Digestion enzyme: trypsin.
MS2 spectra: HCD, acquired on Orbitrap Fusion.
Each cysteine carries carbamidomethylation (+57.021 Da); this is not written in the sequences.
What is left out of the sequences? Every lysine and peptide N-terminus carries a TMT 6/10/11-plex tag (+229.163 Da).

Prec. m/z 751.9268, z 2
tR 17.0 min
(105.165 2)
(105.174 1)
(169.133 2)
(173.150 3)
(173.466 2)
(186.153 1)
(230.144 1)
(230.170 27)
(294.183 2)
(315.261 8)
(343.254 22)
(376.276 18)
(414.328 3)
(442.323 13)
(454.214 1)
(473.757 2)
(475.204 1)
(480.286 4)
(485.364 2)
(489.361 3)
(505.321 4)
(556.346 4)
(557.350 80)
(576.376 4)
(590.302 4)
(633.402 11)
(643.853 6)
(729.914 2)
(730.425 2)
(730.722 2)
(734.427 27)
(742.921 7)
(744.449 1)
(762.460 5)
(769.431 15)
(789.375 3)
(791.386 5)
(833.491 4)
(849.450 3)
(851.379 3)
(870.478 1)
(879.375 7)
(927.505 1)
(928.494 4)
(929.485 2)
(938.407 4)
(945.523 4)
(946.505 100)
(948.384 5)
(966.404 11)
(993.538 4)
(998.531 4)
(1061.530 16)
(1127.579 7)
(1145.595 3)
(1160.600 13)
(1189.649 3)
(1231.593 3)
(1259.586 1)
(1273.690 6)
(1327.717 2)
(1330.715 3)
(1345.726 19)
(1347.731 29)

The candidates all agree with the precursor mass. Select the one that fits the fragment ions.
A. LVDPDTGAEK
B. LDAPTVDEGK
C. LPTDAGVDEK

Option: A; peptide: LVDPDTGAEK. b and y ions that find a matching peak: 16 for A, 4 for B and 6 for C.

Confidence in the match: 99%
Ion assignments: y1 +K 376.276, y2 +E 505.321, y5 +TGA 734.427, y6 +D 849.450, y7 +P 946.505, y7^2 473.757, y8 +D 1061.530, y9 +V 1160.600, b1 +L 343.254, b2 +V 442.323, b3 +D 557.350, b5 +PD 769.431, b6 +T 870.478, b7 +G 927.505, b8 +A 998.531, b9 +E 1127.579, y7-18 928.494, y7-17 929.485, a1 315.261, a2 414.328, precursor-18^2 742.921, intact tag 230.170